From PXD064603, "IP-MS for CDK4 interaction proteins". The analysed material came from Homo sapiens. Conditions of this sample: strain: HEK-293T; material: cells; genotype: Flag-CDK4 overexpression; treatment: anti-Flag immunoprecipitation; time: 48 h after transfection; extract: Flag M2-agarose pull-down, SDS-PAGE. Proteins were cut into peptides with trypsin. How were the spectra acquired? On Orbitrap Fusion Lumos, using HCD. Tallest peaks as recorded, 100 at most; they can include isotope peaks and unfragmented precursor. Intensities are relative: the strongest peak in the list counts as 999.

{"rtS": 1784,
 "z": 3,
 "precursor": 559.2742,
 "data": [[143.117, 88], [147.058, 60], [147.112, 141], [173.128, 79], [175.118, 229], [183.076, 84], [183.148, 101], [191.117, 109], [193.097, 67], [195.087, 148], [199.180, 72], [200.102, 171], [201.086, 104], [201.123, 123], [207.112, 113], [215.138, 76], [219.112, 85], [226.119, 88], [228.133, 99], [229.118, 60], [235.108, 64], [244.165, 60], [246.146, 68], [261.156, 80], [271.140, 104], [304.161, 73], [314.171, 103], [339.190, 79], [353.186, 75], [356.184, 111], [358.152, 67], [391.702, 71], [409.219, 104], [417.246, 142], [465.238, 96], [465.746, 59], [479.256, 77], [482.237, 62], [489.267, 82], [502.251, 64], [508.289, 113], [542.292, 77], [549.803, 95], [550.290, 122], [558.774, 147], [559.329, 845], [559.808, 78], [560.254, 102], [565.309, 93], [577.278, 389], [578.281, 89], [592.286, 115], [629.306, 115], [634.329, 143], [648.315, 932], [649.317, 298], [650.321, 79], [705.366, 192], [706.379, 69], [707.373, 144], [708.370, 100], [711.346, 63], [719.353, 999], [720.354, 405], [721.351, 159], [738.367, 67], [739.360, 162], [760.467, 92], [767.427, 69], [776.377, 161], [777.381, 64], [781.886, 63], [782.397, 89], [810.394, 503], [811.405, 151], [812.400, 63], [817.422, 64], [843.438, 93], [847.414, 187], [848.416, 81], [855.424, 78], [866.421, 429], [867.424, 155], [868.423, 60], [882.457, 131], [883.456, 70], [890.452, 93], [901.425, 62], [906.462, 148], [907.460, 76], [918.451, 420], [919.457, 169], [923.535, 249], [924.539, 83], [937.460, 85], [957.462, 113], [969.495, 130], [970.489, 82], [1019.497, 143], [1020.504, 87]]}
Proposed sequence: LSHAVGC[+71.0371]AFAAC[+57.0215]LER - 0.90
Mods: propionamide on C7 and carbamidomethylation on C12
Mass error: +2.2 ppm
Intensity explained: 41%
Cleavages seen: 12 of 14
Precursor neutral mass: 1674.801 Da
Identified fragments: 719.353 -> y6 | 648.315 -> y5 | 810.394 -> b8 | 866.421 -> y7 | 720.354 -> y6 M+1 | 577.278 -> y4 | 649.317 -> y5 M+1 | 175.118 -> y1 | 739.360 -> b7 | 721.351 -> y6 M+2 | 867.424 -> y7 M+1 | 417.246 -> y3 | 201.123 -> b2 | 508.289 -> b5 | 957.462 -> b9 | 409.219 -> b4 | 228.133 -> internal-AVG | 565.309 -> b6 | 782.397 -> a8 | 578.281 -> y4 M+1 | 937.460 -> y8 | 173.128 -> a2 | 650.321 -> y5 M+2 | 304.161 -> y2 | 868.423 -> y7 M+2